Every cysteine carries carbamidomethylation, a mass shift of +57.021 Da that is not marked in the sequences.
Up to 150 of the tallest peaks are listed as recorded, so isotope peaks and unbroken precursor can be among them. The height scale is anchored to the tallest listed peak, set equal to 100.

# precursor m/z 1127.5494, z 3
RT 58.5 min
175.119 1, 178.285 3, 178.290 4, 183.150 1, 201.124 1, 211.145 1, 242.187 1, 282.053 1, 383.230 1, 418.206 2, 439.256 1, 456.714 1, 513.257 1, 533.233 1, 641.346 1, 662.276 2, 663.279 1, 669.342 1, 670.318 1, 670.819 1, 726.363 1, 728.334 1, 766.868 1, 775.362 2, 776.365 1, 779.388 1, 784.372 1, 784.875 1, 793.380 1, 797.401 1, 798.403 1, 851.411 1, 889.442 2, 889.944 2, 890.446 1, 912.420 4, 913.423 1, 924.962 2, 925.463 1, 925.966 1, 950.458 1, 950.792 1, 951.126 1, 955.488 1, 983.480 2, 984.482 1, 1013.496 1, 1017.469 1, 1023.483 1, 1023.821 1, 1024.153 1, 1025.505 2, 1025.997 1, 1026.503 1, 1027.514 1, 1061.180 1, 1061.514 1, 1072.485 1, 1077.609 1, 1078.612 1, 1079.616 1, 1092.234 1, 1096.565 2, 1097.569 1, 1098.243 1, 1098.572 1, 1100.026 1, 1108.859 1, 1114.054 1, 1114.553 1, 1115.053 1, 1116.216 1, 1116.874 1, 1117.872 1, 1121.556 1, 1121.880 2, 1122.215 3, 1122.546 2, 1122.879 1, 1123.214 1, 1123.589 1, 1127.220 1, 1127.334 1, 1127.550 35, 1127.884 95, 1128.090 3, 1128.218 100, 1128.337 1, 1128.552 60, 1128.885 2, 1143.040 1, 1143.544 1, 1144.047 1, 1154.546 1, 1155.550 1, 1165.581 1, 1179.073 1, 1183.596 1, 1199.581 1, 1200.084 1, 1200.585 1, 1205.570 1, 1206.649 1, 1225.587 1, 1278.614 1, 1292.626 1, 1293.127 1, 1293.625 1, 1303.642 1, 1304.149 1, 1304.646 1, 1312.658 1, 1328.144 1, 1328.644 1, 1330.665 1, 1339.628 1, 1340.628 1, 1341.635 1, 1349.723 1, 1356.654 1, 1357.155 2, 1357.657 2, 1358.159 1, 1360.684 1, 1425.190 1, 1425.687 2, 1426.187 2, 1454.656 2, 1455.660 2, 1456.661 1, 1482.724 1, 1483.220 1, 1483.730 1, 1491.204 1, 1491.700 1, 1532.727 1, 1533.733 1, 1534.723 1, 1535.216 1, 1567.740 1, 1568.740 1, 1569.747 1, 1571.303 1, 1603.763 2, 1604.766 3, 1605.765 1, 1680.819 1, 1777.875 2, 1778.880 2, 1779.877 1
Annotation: [(175.119, "y1"), (183.150, "int PL-CO"), (201.124, "b2"), (211.145, "int PL"), (383.230, "b4-H2O"), (418.206, "y3"), (439.256, "int PLLD"), (456.714, "y7^2+"), (513.257, "y8^2+"), (533.233, "y4"), (641.346, "a6"), (662.276, "y5"), (663.279, "y5 13C"), (669.342, "b6"), (670.318, "y11^2+"), (670.819, "y11^2+ 13C"), (726.363, "b7"), (766.868, "b14^2+"), (775.362, "y6"), (776.365, "y6 13C"), (779.388, "b8-H2O"), (784.372, "y13^2+"), (784.875, "y13^2+ 13C"), (793.380, "b15-H2O^2+"), (797.401, "b8"), (798.403, "b8 13C"), (889.442, "y15^2+"), (889.944, "y15^2+ 13C"), (890.446, "y15^2+ 13C2"), (912.420, "y7"), (913.423, "y7 13C"), (924.962, "y16^2+"), (925.463, "y16^2+ 13C"), (925.966, "y16^2+ 13C2"), (955.488, "a9"), (983.480, "b9"), (984.482, "b9 13C"), (1017.469, "y18-NH3^2+"), (1025.505, "y8"), (1026.503, "y8 13C"), (1027.514, "y8 13C2"), (1096.565, "b10"), (1097.569, "b10 13C"), (1098.572, "b10 13C2"), (1114.054, "b21^2+"), (1114.553, "b21^2+ 13C"), (1115.053, "b21^2+ 13C2"), (1121.556, "parent-H2O^3+"), (1121.880, "parent-NH3^3+"), (1122.215, "parent-NH3^3+ 13C"), (1122.546, "parent-NH3^3+ 13C2"), (1122.879, "parent-NH3^3+ 13C3"), (1127.550, "parent^3+"), (1127.884, "parent^3+ 13C"), (1128.218, "parent^3+ 13C2"), (1128.552, "parent^3+ 13C3"), (1143.040, "y20^2+"), (1143.544, "y20^2+ 13C"), (1144.047, "y20^2+ 13C2"), (1154.546, "y9"), (1155.550, "y9 13C"), (1165.581, "b11-H2O"), (1183.596, "b11"), (1199.581, "y21^2+"), (1200.084, "y21^2+ 13C"), (1200.585, "y21^2+ 13C2"), (1225.587, "y10"), (1292.626, "y22^2+"), (1293.127, "y22^2+ 13C"), (1293.625, "y22^2+ 13C2"), (1303.642, "b24^2+"), (1304.149, "b24^2+ 13C"), (1304.646, "b24^2+ 13C2"), (1312.658, "b12-H2O"), (1328.144, "y23^2+"), (1328.644, "y23^2+ 13C"), (1330.665, "b12"), (1339.628, "y11"), (1340.628, "y11 13C"), (1341.635, "y11 13C2"), (1356.654, "y24^2+"), (1357.155, "y24^2+ 13C"), (1357.657, "y24^2+ 13C2"), (1358.159, "y24^2+ 13C3"), (1425.190, "y25^2+"), (1425.687, "y25^2+ 13C"), (1426.187, "y25^2+ 13C2"), (1454.656, "y12"), (1455.660, "y12 13C"), (1456.661, "y12 13C2"), (1532.727, "b14"), (1533.733, "b14 13C"), (1567.740, "y13"), (1568.740, "y13 13C"), (1569.747, "y13 13C2"), (1603.763, "b15"), (1604.766, "b15 13C"), (1605.765, "b15 13C2"), (1680.819, "y14"), (1777.875, "y15"), (1778.880, "y15 13C"), (1779.877, "y15 13C2")]
Call: SLISMHGAWLSFSDAPLLDNAELHIEDNER (99%)
Mods: none | Theoretical neutral mass: 3379.6143 Da | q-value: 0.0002 | Observed mass: 3379.626 Da

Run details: The origin of the sample is Escherichia coli. Sample details: fraction: peptide SEC fraction 6. Protease: trypsin. Data were collected with HCD fragmentation on Orbitrap Fusion Lumos.